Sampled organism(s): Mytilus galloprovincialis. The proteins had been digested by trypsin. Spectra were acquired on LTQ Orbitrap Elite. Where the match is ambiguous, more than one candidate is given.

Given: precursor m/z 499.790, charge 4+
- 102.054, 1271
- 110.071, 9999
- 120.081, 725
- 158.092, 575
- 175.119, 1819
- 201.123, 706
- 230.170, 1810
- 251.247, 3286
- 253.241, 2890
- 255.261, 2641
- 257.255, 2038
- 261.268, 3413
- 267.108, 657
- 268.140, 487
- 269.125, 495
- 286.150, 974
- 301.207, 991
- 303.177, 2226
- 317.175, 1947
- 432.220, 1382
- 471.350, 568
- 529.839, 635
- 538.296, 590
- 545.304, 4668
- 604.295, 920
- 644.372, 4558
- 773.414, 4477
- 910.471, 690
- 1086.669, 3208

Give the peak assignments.
175.119 (y1 +R) | 303.177 (y2 +Q) | 432.220 (y3 +E) | 545.304 (y4 +L) | 644.372 (y5 +V) | 773.414 (y6 +E) | 910.471 (y7 +H) | 301.207 (b1 +[TMT6plex]-A) | 1086.669 (b5) | 158.092 (y1-NH3) | 286.150 (y2-NH3) | 604.295 (y9-H2O 2+) | 267.108 (EH internal) | 471.350 (LK[TMT6plex] internal) | 102.054 (imm E) | 110.071 (imm H) | 230.170 (whole tag)

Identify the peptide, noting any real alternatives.
[TMT6plex]-ALK[TMT6plex]WEHEVLEQR
Chance of being right: 99%

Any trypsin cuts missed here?
1, on the C-terminal side of K3.